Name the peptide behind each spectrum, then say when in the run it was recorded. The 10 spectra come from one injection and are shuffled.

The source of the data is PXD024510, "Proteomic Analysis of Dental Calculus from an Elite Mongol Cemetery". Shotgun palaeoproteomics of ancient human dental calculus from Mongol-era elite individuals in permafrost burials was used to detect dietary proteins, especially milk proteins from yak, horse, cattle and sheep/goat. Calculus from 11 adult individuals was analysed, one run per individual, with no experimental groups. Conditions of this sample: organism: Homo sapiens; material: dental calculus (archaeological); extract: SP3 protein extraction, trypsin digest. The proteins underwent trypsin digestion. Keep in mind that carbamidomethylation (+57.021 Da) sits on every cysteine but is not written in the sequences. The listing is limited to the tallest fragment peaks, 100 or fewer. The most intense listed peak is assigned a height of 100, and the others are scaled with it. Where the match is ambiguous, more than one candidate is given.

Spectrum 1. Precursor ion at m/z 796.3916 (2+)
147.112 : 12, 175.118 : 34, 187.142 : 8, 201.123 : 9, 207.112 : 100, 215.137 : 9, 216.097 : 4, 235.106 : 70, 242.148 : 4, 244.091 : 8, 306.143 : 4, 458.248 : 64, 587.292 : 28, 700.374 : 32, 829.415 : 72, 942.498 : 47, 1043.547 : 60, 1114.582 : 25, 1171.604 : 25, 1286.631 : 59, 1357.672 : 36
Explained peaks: 175.118 is y1+ +R, 458.248 is y3+ +PW, 587.292 is y4+ +E, 700.374 is y5+ +I, 829.415 is y6+ +E, 942.498 is y7+ +I, 1043.547 is y8+ +T, 1114.582 is y9+ +A, 1171.604 is y10+ +G, 1286.631 is y11+ +D, 1357.672 is y12+ +A, 235.106 is b2+ +SF, 306.143 is b3+ +A, 207.112 is a2+, 187.142 is internal TI-CO, 215.137 is internal TI, 244.091 is internal ADG
Likeliest peptide: SFADGATIEIEPWR
Match confidence: 99%
Could also be: nothing close
Eluted at 61.7 min

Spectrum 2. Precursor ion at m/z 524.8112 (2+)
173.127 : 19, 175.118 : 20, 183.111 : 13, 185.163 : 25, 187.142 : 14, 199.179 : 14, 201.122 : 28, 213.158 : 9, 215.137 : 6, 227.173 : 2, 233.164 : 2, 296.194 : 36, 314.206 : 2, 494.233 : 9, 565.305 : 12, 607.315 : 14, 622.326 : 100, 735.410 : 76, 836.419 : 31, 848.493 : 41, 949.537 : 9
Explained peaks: 175.118 is y1+ +R, 565.305 is y4+ +YVQ, 622.326 is y5+ +G, 735.410 is y6+ +L, 848.493 is y7+ +I, 949.537 is y8+ +T, 201.122 is b2+ +VT, 314.206 is b3+ +I, 183.111 is b2-H2O+, 296.194 is b3-H2O+, 173.127 is a2+, 187.142 is internal TI-CO, 199.179 is internal IL-CO, 215.137 is internal TI, 227.173 is internal IL
Likeliest peptide: VTILGYVQR
Match confidence: 99%
Could also be: nothing close
Eluted at 47.2 min

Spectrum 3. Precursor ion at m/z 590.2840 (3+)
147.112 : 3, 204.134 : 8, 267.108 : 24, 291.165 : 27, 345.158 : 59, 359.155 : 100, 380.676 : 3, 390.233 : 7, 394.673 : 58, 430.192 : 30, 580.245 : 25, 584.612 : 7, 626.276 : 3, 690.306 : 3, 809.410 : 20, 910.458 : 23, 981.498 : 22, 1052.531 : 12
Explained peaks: 147.112 is y1+ +K, 204.134 is y2+ +G, 291.165 is y3+ +S, 390.233 is y4+ +V, 809.410 is y8+, 910.458 is y9+ +T, 981.498 is y10+ +A, 1052.531 is y11+ +A, 267.108 is b2+ +HE, 580.245 is b6+, 359.155 is b7++ +H, 394.673 is b8++ +A, 430.192 is b9++ +A, 626.276 is b13++, 690.306 is b14++ +Q, 584.612 is precursor-NH3+++
Likeliest peptide: HEQGAGHAATGYAQVSGK
Match confidence: 99%
Could also be: nothing close
Eluted at 14.3 min

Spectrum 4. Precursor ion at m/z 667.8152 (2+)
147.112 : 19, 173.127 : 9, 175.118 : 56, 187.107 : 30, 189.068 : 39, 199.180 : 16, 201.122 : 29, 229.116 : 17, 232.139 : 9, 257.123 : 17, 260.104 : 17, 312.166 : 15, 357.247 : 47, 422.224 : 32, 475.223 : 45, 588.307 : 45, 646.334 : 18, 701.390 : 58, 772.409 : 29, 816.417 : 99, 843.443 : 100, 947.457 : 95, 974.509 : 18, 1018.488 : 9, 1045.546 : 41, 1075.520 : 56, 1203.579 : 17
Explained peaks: 175.118 is y1+ +R, 232.139 is y2+ +G, 475.223 is y4+ +NE, 588.307 is y5+ +I, 701.390 is y6+ +L, 816.417 is y7+ +D, 947.457 is y8+ +M, 1018.488 is y9+ +A, 1075.520 is y10+ +G, 1203.579 is y12+ +GA, 189.068 is b2+ +MG, 260.104 is b3+ +A, 201.122 is internal DL-CO, 229.116 is internal DL, 257.123 is internal GAGA
Likeliest peptide: MGAGAMDLINEGR
Match confidence: 99%
Could also be: nothing close
Eluted at 45.4 min

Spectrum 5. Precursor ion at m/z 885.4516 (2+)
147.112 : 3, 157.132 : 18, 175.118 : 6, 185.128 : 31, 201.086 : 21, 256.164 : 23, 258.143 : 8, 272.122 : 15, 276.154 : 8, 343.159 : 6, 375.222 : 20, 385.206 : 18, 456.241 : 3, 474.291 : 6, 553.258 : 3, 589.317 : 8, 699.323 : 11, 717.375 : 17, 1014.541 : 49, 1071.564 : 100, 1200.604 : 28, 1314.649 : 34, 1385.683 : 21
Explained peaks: 147.112 is y1+ +K, 276.154 is y2+ +E, 375.222 is y3+ +V, 474.291 is y4+ +V, 589.317 is y5+ +D, 717.375 is y6+ +Q, 1014.541 is y9+ +PSL, 1071.564 is y10+ +G, 1200.604 is y11+ +E, 1314.649 is y12+ +N, 1385.683 is y13+ +A, 185.128 is b2+ +AL, 256.164 is b3+ +A, 385.206 is b4+ +E, 456.241 is b5+ +A, 699.323 is b7+ +NE, 258.143 is y2-H2O+, 553.258 is b6-NH3+, 157.132 is a2+, 201.086 is internal AE, 272.122 is internal AEA, 343.159 is internal QDV
Likeliest peptide: ALAEANEGPSLQDVVEK
Match confidence: 99%
Could also be: nothing close
Eluted at 44.3 min

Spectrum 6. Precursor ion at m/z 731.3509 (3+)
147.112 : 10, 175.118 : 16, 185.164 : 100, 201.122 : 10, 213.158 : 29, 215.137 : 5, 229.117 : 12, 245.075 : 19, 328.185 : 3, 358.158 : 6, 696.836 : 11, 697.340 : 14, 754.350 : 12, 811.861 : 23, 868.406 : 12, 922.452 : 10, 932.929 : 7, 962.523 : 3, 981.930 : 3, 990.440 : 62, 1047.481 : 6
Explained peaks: 147.112 is y1+ +K, 962.523 is y9+, 696.836 is y12++ +WED, 754.350 is y13++ +D, 811.861 is y14++ +D, 868.406 is y15++ +I, 932.929 is y16++ +E, 990.440 is y17++ +D, 213.158 is b2+ +VI, 328.185 is b3+ +D, 981.930 is y17-NH3++, 185.164 is a2+, 201.122 is internal ID-CO, 229.117 is internal ID, 245.075 is internal DE, 358.158 is internal IDE, 697.340 is y12++ iso1
Likeliest peptide: VIDEIDDWEDLREAGSTTK
Match confidence: 90%
Could also be: nothing close
Eluted at 53.3 min

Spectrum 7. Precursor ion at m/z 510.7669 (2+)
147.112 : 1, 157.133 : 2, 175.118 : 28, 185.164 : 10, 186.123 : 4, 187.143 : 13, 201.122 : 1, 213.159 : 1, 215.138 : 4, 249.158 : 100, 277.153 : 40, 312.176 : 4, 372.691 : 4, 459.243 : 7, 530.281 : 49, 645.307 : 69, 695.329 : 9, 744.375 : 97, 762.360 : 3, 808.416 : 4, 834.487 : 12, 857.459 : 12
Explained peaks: 175.118 is y1+ +R, 312.176 is y2+ +H, 459.243 is y3+ +F, 530.281 is y4+ +A, 645.307 is y5+ +D, 744.375 is y6+ +V, 372.691 is y6++, 857.459 is y7+ +L, 277.153 is b2+ +YL, 249.158 is a2+, 185.164 is internal LV-CO, 213.159 is internal LV
Likeliest peptide: YLVDAFHR
Match confidence: 99%
Could also be: nothing close
Eluted at 35.1 min

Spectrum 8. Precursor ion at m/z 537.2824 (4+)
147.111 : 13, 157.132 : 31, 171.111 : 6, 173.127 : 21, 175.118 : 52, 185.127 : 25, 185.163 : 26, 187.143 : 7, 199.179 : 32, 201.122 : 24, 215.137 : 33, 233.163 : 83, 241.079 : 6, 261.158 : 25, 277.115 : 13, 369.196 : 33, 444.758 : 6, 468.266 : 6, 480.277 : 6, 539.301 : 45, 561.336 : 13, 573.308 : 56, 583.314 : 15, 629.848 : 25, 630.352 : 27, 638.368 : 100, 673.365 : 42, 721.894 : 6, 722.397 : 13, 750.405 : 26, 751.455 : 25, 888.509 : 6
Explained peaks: 175.118 is y1+ +R, 369.196 is y3+ +GH, 468.266 is y4+ +V, 539.301 is y5+ +A, 638.368 is y6+ +V, 751.455 is y7+ +I, 888.509 is y8+ +H, 444.758 is y8++, 480.277 is y9++ +A, 573.308 is y11++ +AD, 629.848 is y12++ +L, 673.365 is y13++ +S, 721.894 is y14++ +P, 750.405 is y15++ +G, 261.158 is b2+ +LF, 233.163 is a2+, 157.132 is internal LA-CO, 171.111 is internal VA, 173.127 is internal SL-CO, 185.127 is internal LA, 201.122 is internal SL, 277.115 is internal FE, 630.352 is y12++ iso1
Likeliest peptide: LFEEQGPSLADAHIVAVGHR
Match confidence: 99%
Could also be: nothing close
Eluted at 48.0 min

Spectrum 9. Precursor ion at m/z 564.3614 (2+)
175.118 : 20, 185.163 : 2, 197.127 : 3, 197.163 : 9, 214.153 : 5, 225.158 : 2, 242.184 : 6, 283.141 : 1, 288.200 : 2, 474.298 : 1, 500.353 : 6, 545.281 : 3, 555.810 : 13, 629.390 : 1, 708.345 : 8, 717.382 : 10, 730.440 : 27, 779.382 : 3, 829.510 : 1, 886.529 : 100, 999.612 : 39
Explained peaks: 175.118 is y1+ +R, 288.200 is y2+ +L, 500.353 is y4+ +LV, 629.390 is y5+ +E, 730.440 is y6+ +T, 829.510 is y7+ +V, 886.529 is y8+ +G, 999.612 is y9+ +I, 242.184 is b2+ +KI, 225.158 is b2-NH3+
Likeliest peptide: KIGVTELVLR
Match confidence: 99%
Could also be: nothing close
Eluted at 43.4 min

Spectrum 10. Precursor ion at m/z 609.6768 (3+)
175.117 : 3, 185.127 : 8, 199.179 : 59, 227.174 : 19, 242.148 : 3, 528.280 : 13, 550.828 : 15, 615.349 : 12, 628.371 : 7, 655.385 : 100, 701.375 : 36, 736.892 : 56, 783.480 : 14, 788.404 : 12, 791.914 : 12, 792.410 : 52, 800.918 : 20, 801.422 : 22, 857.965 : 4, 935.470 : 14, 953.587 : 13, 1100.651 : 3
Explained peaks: 175.117 is y1+ +R, 655.385 is y7+, 783.480 is y8+ +K, 953.587 is y10+ +GL, 1100.651 is y11+ +F, 550.828 is y11++, 615.349 is y12++ +E, 701.375 is y14++ +GD, 736.892 is y15++ +A, 800.918 is y16++ +Q, 227.174 is b2+ +IL, 791.914 is y16-H2O++, 792.410 is y16-NH3++, 199.179 is a2+, 185.127 is internal LA, 242.148 is internal LQ, 801.422 is y16++ iso1
Likeliest peptide: ILQAGDEFGLKPAGLAAR
Match confidence: 99%
Could also be: nothing close
Eluted at 50.6 min